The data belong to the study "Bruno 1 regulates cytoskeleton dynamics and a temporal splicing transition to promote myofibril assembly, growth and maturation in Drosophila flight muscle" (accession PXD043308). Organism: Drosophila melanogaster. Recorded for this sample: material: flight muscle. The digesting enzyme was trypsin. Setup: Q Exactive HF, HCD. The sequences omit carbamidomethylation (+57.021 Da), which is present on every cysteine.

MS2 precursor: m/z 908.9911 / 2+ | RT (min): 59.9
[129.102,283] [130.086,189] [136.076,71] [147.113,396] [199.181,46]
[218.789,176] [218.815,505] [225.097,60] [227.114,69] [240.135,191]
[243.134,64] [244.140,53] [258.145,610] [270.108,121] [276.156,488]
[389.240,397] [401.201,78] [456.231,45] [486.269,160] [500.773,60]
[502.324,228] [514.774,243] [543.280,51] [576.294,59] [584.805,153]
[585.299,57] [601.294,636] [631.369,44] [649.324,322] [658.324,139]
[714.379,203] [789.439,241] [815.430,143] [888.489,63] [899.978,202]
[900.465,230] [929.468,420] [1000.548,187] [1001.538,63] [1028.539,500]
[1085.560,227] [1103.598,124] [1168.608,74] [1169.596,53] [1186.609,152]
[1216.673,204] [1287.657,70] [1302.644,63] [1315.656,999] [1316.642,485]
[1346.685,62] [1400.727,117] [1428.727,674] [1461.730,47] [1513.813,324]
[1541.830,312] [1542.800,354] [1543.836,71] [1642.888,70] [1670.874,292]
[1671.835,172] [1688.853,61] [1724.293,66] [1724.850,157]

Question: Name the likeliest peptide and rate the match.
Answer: SRIEDITNVGTELIEK
Certainty: 0.99

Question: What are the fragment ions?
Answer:
129.102 y1-H2O
130.086 y1-NH3
147.113 y1
227.114 b2-NH3
243.134 IE internal
244.140 b2
258.145 y2-H2O
276.156 y2
389.240 y3
401.201 GTEL internal
456.231 b8-H2O^2
486.269 b4
502.324 y4
514.774 b9^2
543.280 b10^2
584.805 b11-H2O^2
585.299 b11-NH3^2
601.294 b5
631.369 y5
649.324 b12-H2O^2
658.324 b12^2
714.379 b6
789.439 y7
815.430 b7
899.978 precursor-H2O^2
900.465 precursor-NH3^2
929.468 b8
1000.548 a9
1028.539 b9
1085.560 b10
1103.598 y10
1168.608 b11-H2O
1169.596 b11-NH3
1186.609 b11
1216.673 y11
1287.657 a12
1315.656 b12
1428.727 b13
1541.830 b14
1670.874 b15

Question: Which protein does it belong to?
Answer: Spectrin alpha chain (alpha-Spec, P13395), residues 629 to 644.

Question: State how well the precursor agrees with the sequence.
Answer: The calculated m/z comes out at 908.9862, for an error of +5.4 ppm.